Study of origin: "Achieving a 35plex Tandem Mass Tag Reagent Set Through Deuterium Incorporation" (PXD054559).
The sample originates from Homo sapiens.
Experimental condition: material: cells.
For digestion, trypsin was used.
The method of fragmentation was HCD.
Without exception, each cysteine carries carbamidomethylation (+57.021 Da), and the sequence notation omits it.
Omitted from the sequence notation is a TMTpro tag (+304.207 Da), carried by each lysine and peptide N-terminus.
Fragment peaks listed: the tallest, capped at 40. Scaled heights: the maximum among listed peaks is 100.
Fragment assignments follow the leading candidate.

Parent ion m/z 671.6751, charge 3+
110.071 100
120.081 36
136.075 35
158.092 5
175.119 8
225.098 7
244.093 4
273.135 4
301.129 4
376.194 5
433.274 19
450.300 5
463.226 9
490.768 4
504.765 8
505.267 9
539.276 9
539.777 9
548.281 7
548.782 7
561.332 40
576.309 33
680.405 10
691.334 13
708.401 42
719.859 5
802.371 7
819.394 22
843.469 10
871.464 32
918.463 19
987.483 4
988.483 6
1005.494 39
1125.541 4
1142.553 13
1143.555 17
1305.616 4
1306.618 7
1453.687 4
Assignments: 175.119 is y1 +R | 376.194 is y4 +GGS | 463.226 is y5 +S | 576.309 is y6 +L | 691.334 is y7 +D | 819.394 is y8 +Q | 918.463 is y9 +V | 1005.494 is y10 +S | 1142.553 is y11 +H | 1305.616 is y12 +Y | 433.274 is b1 +Q | 561.332 is b2 +Q | 708.401 is b3 +F | 871.464 is b4 +Y | 504.765 is b5²⁺ +H | 548.281 is b6²⁺ +S | 158.092 is y1-NH3 | 802.371 is y8-NH3 | 987.483 is y10-H2O | 539.276 is b6-H2O²⁺ | 680.405 is a3 | 843.469 is a4 | 225.098 is internal-HS | 244.093 is internal-QD | 273.135 is internal-YH-CO | 301.129 is internal-YH | 110.071 is H immonium | 120.081 is F immonium | 136.075 is Y immonium | 505.267 is b5²⁺ isotope | 539.777 is b6-H2O²⁺ isotope | 548.782 is b6²⁺ isotope | 1143.555 is y11 isotope
Proposed peptides:
- QQFYHSVQDLSGGSR (confidence 0.99)
Theoretical neutral mass: 2012.0036 Da | Error: -0.1 ppm | Share of listed intensity explained: 94% | Cleavages seen: 12 of 14 | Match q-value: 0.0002 | Source protein: Serine/threonine-protein kinase A-Raf (ARAF, P10398) | Protein positions: 152-166 | Species: Homo sapiens | Measured neutral mass: 2012.003 Da | Residues whose order the peaks leave open: G12-S14